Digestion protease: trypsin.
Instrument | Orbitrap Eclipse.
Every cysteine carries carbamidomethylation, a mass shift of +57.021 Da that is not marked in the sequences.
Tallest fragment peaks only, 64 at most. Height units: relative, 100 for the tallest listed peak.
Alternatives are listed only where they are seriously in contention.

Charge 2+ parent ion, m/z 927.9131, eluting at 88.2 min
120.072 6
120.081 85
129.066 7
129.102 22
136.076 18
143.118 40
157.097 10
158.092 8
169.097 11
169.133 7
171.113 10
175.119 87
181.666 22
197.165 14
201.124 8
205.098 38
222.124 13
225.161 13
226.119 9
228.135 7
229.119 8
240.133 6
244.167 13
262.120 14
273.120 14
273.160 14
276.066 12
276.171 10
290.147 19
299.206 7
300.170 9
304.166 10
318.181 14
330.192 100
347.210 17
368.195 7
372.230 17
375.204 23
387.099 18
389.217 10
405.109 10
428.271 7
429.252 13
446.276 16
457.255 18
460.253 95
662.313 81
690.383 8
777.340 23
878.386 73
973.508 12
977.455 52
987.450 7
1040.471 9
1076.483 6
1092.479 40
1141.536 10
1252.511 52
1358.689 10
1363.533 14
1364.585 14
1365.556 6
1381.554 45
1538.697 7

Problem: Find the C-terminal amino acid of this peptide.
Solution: That is arginine (R).

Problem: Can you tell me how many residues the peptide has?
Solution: The peptide is 17 residues long.

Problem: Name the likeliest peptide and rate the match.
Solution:
#1 GLFGVECDVTDSDAVDR - 0.99

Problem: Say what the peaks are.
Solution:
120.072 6 ?
120.081 85 immonium F
129.066 7 ?
129.102 22 GV-CO internal
136.076 18 ?
143.118 40 a2
157.097 10 GV internal
158.092 8 y1-NH3
169.097 11 ?
169.133 7 ?
171.113 10 b2
175.119 87 y1
181.666 22 ?
197.165 14 ?
201.124 8 VT internal
205.098 38 FG internal
222.124 13 ?
225.161 13 ?
226.119 9 ?
228.135 7 ?
229.119 8 VE internal
240.133 6 ?
244.167 13 ?
262.120 14 ?
273.120 14 y2-NH3
273.160 14 ?
276.066 12 CD internal
276.171 10 ?
290.147 19 y2
299.206 7 ?
300.170 9 b3-H2O
304.166 10 FGV internal
318.181 14 b3
330.192 100 ?
347.210 17 a4
368.195 7 ?
372.230 17 ?
375.204 23 b4
387.099 18 ECD-H2O internal
389.217 10 y3
405.109 10 ECD internal
428.271 7 ?
429.252 13 ?
446.276 16 ?
457.255 18 ?
460.253 95 y4
662.313 81 y6
690.383 8 ?
777.340 23 y7
878.386 73 b8
973.508 12 ?
977.455 52 b9
987.450 7 ?
1040.471 9 ?
1076.483 6 ?
1092.479 40 y10
1141.536 10 ?
1252.511 52 y11
1358.689 10 ?
1363.533 14 y12-H2O
1364.585 14 ?
1365.556 6 ?
1381.554 45 y12
1538.697 7 ?

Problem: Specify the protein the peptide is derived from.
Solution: 3-oxoacyl-[acyl-carrier-protein] reductase MabA (mabA, P9WGT3), residues 54 to 70.

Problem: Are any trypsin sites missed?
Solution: None present.

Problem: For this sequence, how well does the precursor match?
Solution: Calculated m/z: 927.9124; error: +0.8 ppm.

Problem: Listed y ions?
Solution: y1, y2, y3, y4, y6, y7, y10, y11 and y12.